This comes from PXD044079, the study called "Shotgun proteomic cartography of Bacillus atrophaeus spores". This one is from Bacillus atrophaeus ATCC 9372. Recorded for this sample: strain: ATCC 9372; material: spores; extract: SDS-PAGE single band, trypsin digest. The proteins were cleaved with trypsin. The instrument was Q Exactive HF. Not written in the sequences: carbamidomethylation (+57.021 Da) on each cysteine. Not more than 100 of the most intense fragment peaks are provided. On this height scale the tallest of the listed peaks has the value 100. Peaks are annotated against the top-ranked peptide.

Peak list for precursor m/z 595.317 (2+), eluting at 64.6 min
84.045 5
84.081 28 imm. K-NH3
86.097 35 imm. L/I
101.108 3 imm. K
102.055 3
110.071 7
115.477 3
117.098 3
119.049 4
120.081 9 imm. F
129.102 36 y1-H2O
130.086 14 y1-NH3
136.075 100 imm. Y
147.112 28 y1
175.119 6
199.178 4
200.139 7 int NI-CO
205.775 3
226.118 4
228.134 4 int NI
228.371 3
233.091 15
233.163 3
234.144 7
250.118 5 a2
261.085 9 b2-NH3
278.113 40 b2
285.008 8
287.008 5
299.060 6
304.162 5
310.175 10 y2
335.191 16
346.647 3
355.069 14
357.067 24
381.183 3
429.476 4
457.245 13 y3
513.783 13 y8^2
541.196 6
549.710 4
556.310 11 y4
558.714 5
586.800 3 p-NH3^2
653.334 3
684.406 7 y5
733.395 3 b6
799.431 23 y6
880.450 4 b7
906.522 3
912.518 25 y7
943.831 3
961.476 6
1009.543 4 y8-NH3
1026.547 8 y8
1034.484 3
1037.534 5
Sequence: YNIDKVFYK
How sure: 99%
Could also be: none
Modified residues: none
Elemental formula: C58H84N12O15
Intensity explained: 69%
Bonds covered: 8 of 8
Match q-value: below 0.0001
From protein: Excinuclease (BATR1942_14240, A0ABM5M0R0)
Species: Bacillus atrophaeus
Neutral mass: 1188.619 Da